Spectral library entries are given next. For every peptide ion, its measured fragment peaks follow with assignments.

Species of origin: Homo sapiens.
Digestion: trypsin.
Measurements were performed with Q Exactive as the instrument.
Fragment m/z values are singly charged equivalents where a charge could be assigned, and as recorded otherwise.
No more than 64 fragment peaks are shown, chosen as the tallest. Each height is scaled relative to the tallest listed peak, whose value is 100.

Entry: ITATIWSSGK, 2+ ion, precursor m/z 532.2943
• '142.121': 9
• '143.117': 17
• '147.112': 35 y1
• '155.080': 11 int(TA-H2O)
• '159.090': 9 immonium W
• '169.132': 8
• '171.111': 9
• '173.091': 18 int(TA)
• '173.127': 39
• '175.118': 21
• '187.106': 6 y2-NH3
• '187.142': 32 a2
• '197.127': 20 b2-H2O
• '199.106': 9
• '200.138': 34
• '201.121': 21
• '215.137': 37 b2
• '223.106': 6
• '227.102': 6
• '228.134': 7
• '233.127': 6
• '235.144': 6
• '240.097': 8
• '243.132': 8
• '244.091': 10
• '246.179': 6
• '268.164': 9 b3-H2O
• '279.131': 26
• '291.165': 6 y3
• '343.230': 13
• '369.211': 6 b4-H2O
• '378.195': 20 y4
• '402.232': 9
• '431.262': 6
• '475.240': 7
• '481.745': 27
• '506.309': 11
• '514.771': 6
• '515.261': 6
• '522.288': 7
• '551.330': 7
• '564.274': 39 y5
• '604.333': 7
• '619.388': 8
• '654.240': 6
• '676.375': 8
• '677.352': 17 y6
• '689.379': 6
• '690.363': 8
• '696.267': 6
• '706.425': 10
• '731.449': 11
• '736.372': 7
• '774.492': 9
• '778.407': 31 y7
• '794.419': 7
• '802.489': 43
• '805.417': 7
• '807.473': 19
• '834.432': 40
• '849.439': 100 y8
• '864.432': 7
• '950.484': 69 y9
• '1045.569': 20
Est. probability: 0.99

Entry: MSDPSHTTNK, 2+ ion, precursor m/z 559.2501
• '146.062': 4
• '146.510': 2
• '147.112': 18 y1
• '147.122': 2
• '154.123': 1
• '154.745': 2
• '155.395': 2
• '156.076': 2
• '159.076': 2
• '159.091': 2
• '175.118': 11
• '185.089': 2
• '191.084': 9 a2
• '199.172': 2
• '207.868': 2
• '213.159': 4
• '219.079': 5 b2
• '225.098': 3 int(SH)
• '226.154': 5
• '230.113': 5
• '232.140': 10
• '237.133': 3
• '258.142': 3
• '260.196': 5
• '261.155': 4 y2
• '276.156': 3
• '284.197': 4
• '285.133': 6
• '316.096': 5 b3-H2O
• '334.104': 5 b3
• '347.194': 16
• '362.202': 2 y3
• '421.779': 3
• '438.911': 3
• '450.216': 5 y8++
• '456.154': 3
• '463.251': 3 y4
• '493.727': 3 y9++
• '495.728': 6
• '510.739': 4
• '514.288': 3
• '600.301': 4 y5
• '687.343': 4 y6
• '733.344': 12
• '767.370': 4 y7-NH3
• '784.393': 100 y7
• '793.549': 3
• '861.409': 3
• '883.425': 9
• '888.476': 11
• '899.418': 10 y8
• '986.452': 25 y9
• '1047.710': 3
• '1099.473': 10
• '1117.488': 41 prec
Est. probability: 0.99